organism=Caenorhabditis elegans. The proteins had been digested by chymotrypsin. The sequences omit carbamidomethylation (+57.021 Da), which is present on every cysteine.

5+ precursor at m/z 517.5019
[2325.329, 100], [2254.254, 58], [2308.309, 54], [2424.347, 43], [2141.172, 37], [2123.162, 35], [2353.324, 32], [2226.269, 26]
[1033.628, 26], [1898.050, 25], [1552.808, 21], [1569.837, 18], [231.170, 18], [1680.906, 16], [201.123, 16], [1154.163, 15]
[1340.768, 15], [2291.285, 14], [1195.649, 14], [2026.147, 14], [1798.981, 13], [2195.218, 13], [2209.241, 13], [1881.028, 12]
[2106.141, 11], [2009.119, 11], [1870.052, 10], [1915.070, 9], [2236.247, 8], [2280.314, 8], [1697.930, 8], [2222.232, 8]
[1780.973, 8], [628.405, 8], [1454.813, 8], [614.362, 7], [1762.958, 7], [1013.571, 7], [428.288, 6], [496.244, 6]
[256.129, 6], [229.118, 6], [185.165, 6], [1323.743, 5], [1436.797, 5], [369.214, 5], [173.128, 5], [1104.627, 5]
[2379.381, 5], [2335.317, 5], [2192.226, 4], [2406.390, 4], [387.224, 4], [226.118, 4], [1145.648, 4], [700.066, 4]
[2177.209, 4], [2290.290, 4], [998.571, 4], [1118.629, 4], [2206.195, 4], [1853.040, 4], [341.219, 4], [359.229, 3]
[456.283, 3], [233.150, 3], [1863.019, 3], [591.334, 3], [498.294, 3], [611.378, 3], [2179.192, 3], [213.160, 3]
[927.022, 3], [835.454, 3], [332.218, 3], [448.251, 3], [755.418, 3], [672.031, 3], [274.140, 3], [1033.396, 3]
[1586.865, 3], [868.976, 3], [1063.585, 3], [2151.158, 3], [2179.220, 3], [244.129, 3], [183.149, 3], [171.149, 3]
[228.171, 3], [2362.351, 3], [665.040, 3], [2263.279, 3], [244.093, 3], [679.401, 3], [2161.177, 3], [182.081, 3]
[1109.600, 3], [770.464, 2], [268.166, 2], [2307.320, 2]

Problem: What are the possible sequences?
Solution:
1) KTLRDRVEVDKNDKTVKDLVVL, probability 99%

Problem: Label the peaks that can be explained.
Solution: internal TV-CO at 173.128; internal TV at 201.123; y2-H2O+ at 213.160; internal VK at 228.171; internal VE at 229.118; y2+ at 231.170; internal DK at 244.129; internal VKDL at 456.283; b5+ at 614.362; b6+ at 770.464; b8+ at 998.571; b17++ at 1013.571; b19-H2O++ at 1118.629; b10-NH3+ at 1195.649; b11-NH3+ at 1323.743; b11+ at 1340.768; b12-H2O+ at 1436.797; b12+ at 1454.813; b13-NH3+ at 1552.808; b13+ at 1569.837; b14-NH3+ at 1680.906; b14+ at 1697.930; b15-H2O+ at 1780.973; b15+ at 1798.981; a16+ at 1870.052; b16-NH3+ at 1881.028; b16+ at 1898.050; b17-NH3+ at 2009.119; b17+ at 2026.147; b18-H2O+ at 2123.162; b18+ at 2141.172; a19+ at 2226.269; b19-H2O+ at 2236.247; b19+ at 2254.254; a20+ at 2325.329; b20-H2O+ at 2335.317; b20+ at 2353.324

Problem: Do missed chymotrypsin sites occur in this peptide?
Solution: 2 (after L3 and L19).